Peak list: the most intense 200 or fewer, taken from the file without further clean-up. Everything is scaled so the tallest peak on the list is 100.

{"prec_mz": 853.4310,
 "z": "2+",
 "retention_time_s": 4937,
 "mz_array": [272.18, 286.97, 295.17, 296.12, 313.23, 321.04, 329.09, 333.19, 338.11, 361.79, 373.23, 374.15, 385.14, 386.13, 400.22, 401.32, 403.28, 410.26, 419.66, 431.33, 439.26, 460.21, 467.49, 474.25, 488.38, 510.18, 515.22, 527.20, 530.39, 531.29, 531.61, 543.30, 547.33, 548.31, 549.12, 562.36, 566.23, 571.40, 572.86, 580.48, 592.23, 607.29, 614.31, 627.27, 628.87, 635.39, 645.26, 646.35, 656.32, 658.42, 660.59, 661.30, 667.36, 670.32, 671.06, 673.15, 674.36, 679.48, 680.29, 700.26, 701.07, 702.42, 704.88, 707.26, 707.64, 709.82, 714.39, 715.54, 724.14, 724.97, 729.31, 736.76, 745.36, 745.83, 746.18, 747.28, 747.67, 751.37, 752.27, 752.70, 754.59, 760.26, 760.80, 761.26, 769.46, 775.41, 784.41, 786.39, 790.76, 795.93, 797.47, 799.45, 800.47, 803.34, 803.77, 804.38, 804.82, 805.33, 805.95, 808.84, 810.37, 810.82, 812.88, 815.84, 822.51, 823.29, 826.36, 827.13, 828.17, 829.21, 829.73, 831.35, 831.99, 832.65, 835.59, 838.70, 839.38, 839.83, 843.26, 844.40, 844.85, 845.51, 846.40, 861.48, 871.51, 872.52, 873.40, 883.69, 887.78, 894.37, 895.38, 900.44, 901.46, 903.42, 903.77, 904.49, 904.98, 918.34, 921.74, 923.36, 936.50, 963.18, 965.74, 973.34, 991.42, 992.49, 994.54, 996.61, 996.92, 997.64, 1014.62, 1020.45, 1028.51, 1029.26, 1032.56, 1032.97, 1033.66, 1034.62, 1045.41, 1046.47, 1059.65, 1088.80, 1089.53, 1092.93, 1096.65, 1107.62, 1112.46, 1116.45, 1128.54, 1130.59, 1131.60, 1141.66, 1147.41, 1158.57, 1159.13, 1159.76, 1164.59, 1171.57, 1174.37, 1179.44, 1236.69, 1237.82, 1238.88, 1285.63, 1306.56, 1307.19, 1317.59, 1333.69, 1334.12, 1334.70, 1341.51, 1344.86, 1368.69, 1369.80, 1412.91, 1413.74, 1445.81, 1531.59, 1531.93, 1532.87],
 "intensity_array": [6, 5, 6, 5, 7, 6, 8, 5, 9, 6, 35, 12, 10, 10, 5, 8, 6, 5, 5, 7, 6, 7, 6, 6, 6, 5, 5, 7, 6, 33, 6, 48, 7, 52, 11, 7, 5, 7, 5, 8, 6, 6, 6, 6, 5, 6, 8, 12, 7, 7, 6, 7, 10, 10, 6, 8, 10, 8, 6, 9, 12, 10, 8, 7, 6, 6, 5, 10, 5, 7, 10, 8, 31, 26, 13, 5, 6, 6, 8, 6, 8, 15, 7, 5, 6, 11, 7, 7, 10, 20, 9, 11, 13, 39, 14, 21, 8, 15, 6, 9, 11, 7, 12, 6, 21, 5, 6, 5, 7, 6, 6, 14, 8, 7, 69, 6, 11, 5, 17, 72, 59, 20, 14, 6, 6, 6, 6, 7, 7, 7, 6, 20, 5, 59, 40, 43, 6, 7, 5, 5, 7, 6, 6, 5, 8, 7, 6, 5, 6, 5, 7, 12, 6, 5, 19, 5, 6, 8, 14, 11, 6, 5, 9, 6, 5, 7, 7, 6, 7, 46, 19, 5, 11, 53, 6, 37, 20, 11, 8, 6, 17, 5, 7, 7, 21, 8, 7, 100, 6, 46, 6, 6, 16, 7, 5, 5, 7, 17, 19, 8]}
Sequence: (fo)-STRPGFEGGQIPLYR (confidence 0.85)
PTMs: formylation on the N-terminus; Molecular formula: C76H116N22O23; Calculated mass: 1704.8584 Da; Intensity explained: 31%; Source protein: Large ribosomal subunit protein uL15/eL18 domain-containing protein (AB1Y20_007127, A0AB34J2S0); Position in protein: 100-114; Taxon: Prymnesium parvum; Order not fixed by the main ion series: G8-Q10, P12-L13, Y14-R15
Ion assignments: y2 338.11 | y4 548.31 | y5 661.30 | y8 903.42 | y9 1032.56 | y11 1236.69 | y12 1333.69 | y12 2+ 667.36 | y13 2+ 745.36 | y14 2+ 795.93 | b3 373.23 | b5 527.20 | b6 674.36 | b7 803.34 | b10 1045.41 | b11 1158.57 | b13 1368.69 | y4-NH3 531.29 | b5-NH3 510.18 | b6-H2O 656.32 | b7-NH3 786.39 | b8-NH3 843.26 | b9-NH3 900.44 | b10-NH3 1028.51 | a6 646.35 | a7 775.41 | parent-H2O 2+ 844.40 | b3 isotope 374.15 | y4 isotope 549.12 | b9-NH3 isotope 901.46 | b10 isotope 1046.47 | y11 isotope 1237.82 | b13 isotope 1369.80

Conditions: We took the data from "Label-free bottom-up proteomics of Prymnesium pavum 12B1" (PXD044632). The sample derives from Prymnesium parvum. Sample conditions: strain: 12B1; material: lyophilized cell pellet; extract: tryptic peptides (urea/SDS lysate). enzyme=trypsin. Setup: Orbitrap Fusion, CID. Expect fragment mass errors of up to 0.5 m/z.